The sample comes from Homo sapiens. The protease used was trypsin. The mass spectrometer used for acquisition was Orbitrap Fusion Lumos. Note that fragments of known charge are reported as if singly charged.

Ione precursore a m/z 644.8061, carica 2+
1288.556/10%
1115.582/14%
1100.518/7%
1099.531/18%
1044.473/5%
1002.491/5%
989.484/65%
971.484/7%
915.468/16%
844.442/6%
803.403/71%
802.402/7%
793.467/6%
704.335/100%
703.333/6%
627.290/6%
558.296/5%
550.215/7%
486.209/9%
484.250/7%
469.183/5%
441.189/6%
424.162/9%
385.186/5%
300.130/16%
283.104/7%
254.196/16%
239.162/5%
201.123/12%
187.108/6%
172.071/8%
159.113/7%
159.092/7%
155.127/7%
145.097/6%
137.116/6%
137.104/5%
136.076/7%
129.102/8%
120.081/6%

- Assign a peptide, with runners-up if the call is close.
  GNQWVGYDDVK[+8.0142], very strong, 99%

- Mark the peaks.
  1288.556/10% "?"
1115.582/14% "?"
1100.518/7% "y9-NH3"
1099.531/18% "y9-H2O"
1044.473/5% "?"
1002.491/5% "?"
989.484/65% "y8"
971.484/7% "?"
915.468/16% "?"
844.442/6% "?"
803.403/71% "y7"
802.402/7% "?"
793.467/6% "?"
704.335/100% "y6"
703.333/6% "?"
627.290/6% "?"
558.296/5% "?"
550.215/7% "?"
486.209/9% "b4"
484.250/7% "y4"
469.183/5% "b4-NH3"
441.189/6% "?"
424.162/9% "?"
385.186/5% "?"
300.130/16% "b3"
283.104/7% "b3-NH3"
254.196/16% "y2"
239.162/5% "?"
201.123/12% "?"
187.108/6% "?"
172.071/8% "b2"
159.113/7% "?"
159.092/7% "immonium W"
155.127/7% "y1"
145.097/6% "?"
137.116/6% "y1-H2O"
137.104/5% "?"
136.076/7% "immonium Y"
129.102/8% "?"
120.081/6% "?"

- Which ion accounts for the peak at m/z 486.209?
  The ion observed at m/z 486.209 is b4. It represents the first 4 residues (GNQW), charge 1+.

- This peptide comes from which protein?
  Chitinase-3-like protein 2 (CHI3L2, Q15782), residues 330 to 340.

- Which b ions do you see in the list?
  b2, b3 and b4.

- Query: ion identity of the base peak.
  m/z: 704.335 | Ion: y6 | Description: the last 6 residues (GYDDVK), charge 1+